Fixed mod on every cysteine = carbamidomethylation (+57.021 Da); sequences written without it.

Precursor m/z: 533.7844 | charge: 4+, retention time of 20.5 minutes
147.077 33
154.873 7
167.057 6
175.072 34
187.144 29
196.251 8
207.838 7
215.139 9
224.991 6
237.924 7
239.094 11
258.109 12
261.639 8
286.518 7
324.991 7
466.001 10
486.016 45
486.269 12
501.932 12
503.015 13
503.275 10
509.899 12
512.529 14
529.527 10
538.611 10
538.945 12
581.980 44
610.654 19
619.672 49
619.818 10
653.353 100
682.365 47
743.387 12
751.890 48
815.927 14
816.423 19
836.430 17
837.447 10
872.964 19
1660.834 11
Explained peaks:
* 836.430 = y7
* 751.890 = y12++
* 815.927 = y13++ +Q
* 581.980 = y14+++ +L
* 619.672 = y15+++ +L
* 653.353 = y16+++ +T
* 682.365 = y17+++ +S
* 175.072 = b2 +SS
* 258.109 = b3-H2O
* 147.077 = a2
* 529.527 = prec-NH3++++
* 187.144 = internal-TL-CO
* 215.139 = internal-TL
* 816.423 = y13++ isotope
First choice: SSTLLQHHRVHSGERPYK
Conf.: very likely, 90%
Monoisotopic mass: 2131.1035 Da
Explained intensity: 61%
Bonds covered: 7 of 17
From protein: Zinc finger protein 768 (ZNF768, Q9H5H4)
Organism: Homo sapiens
Precursor neutral mass: 2131.108 Da

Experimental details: Organism: Homo sapiens. Recorded for this sample: strain: U2OS; extract: His10-SUMO-2 conjugate purification (denaturing). Cleaved with trypsin. Precursor fragmentation: HCD.